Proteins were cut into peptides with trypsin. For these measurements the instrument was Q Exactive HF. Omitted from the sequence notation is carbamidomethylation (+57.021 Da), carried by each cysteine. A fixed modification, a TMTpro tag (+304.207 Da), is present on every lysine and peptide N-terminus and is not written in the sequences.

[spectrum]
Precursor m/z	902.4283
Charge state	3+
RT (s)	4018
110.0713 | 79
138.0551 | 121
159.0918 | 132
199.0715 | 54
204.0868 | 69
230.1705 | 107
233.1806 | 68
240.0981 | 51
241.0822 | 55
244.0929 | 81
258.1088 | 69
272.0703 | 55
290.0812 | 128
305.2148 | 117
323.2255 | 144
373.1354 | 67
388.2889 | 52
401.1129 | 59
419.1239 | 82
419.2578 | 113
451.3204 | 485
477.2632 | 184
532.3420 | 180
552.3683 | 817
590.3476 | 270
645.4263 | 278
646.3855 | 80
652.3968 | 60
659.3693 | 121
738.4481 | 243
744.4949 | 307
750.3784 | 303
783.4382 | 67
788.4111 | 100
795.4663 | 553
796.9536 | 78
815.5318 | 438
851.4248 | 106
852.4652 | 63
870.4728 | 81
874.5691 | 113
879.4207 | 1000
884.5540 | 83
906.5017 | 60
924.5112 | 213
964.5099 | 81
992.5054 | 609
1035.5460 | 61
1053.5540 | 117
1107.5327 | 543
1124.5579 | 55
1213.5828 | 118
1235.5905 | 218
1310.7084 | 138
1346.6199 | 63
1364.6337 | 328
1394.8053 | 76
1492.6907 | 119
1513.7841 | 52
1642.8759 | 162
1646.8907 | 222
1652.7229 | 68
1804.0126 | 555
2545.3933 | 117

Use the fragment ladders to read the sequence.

At charge 3+, a precursor m/z of 902.4283 gives a neutral mass of 2704.263 Da.

The y ladder begins at 19.018 (water plus a proton) and is read from the C-terminus:
y1 451.3204: +432.3026 = K(+304.21)
y2 552.3683: +101.0479 = T
y3 738.4481: +186.0798 = W
y4 795.4663: +57.0182 = G
y5 924.5112: +129.0449 = E
y6 1053.5540: +129.0428 = E
y7 1213.5828: +160.0288 = C(+57.02)
End of the y ladder to MH+: 1491.69 = an unresolved gap

b ladder, read from the N-terminal end, beginning with a proton (1.007):
b2 477.2632: +476.2559 = a gap that could be D + G, after taking off the terminal +304.21
b3 590.3476: +113.0844 = L/I
b4 750.3784: +160.0308 = C(+57.02)
b5 879.4207: +129.0423 = E
b6 992.5054: +113.0847 = L/I
b7 1107.5327: +115.0273 = D
b8 1235.5905: +128.0578 = Q
b9 1364.6337: +129.0432 = E
b10 1492.6907: +128.0570 = Q
b11 1652.7229: +160.0322 = C(+57.02)

Combined: [gap 476.2559]LCELDQEQCEEGWTK. These steps give only the mass of each gap. L is written for L/I.

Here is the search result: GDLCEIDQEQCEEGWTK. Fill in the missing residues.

Gap 476.2559 -> [TMTpro]-GD (476.256)
Its calculated mass is 2704.261 Da, and the precursor gives 2704.263.

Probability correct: 0.99
Peaks accounted for: 159.09 is imm. W | 240.10 is QE-H2O internal | 244.09 is DQ internal | 258.11 is QE internal | 272.07 is CE-H2O internal | 290.08 is CE internal | 305.21 is intact tag | 373.14 is DQE internal | 401.11 is CEE-H2O internal | 419.12 is CEE internal | 451.32 is y(1) | 477.26 is b(2) | 552.37 is y(2) | 590.35 is b(3) | 738.45 is y(3) | 750.38 is b(4) | 795.47 is y(4) | 851.42 is a(5) | 879.42 is b(5) | 906.50 is y(5)-H2O | 924.51 is y(5) | 964.51 is a(6) | 992.51 is b(6) | 1035.55 is y(6)-H2O | 1053.55 is y(6) | 1107.53 is b(7) | 1213.58 is y(7) | 1235.59 is b(8) | 1346.62 is b(9)-H2O | 1364.63 is b(9) | 1492.69 is b(10) | 1652.72 is b(11)